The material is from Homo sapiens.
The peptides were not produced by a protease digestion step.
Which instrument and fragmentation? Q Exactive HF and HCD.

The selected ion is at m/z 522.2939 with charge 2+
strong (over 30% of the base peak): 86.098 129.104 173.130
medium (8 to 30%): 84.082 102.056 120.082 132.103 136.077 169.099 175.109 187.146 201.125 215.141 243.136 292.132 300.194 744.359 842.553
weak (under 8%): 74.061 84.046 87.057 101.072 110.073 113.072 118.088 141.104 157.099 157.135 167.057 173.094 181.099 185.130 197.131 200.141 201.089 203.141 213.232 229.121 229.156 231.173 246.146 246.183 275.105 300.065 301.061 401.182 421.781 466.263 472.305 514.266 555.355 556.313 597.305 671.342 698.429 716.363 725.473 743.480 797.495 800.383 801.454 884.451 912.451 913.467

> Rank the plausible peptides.
LEAKLNENL (98%)

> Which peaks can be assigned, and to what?
ion	m/z
y1	132.103
y2	246.146
y7	801.454
b2	243.136
b5	555.355
y2-NH3	229.121
y8-NH3	913.467
a2	215.141
imm E-H2O	84.046
imm K-NH3	84.082
imm L/I	86.098
imm N	87.057
imm E	102.056
Probable co-eluting peptide: REDITEPAI (2+, m/z 522.28): y2 203.141, y3 300.194, b3 401.182, b4 514.266, b6 744.359, b8 912.451